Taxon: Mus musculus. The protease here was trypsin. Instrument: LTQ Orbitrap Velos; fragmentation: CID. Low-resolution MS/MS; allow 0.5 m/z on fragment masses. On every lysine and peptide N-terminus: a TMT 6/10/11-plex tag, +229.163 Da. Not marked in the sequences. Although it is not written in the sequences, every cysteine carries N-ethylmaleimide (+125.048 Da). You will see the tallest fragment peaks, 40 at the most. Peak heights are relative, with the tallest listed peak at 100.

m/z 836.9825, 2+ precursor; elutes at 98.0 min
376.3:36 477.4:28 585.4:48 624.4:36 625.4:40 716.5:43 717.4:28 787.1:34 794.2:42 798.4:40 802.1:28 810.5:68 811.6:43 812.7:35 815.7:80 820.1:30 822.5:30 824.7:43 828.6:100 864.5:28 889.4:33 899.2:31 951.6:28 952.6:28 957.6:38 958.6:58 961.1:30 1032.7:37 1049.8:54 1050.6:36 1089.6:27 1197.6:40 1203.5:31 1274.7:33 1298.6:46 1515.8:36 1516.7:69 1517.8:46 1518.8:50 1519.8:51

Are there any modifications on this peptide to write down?
No, none to report.

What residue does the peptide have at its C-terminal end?
K, lysine.

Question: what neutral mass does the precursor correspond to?
Applying (m/z − 1.00728) × 2 yields 1671.950 Da.

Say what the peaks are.
810.5 = y5; 1049.8 = b8; 585.4 = b4; 716.5 = b5; 811.6 = y5 isotope; 957.6 = y6; 1050.6 = b8 isotope; 624.4 = y3; 376.3 = y1; 477.4 = y2

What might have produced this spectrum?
{"GLANMFSVFTK": "99%"}

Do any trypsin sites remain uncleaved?
No, none.

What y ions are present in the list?
y1, y2, y3, y5 and y6.

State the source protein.
Tumor necrosis factor alpha-induced protein 2 (Tnfaip2, Q61333), residues 73 to 83.

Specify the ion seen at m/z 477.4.
The ion y2 accounts for m/z 477.4: the last 2 residues (TK), charge 1+.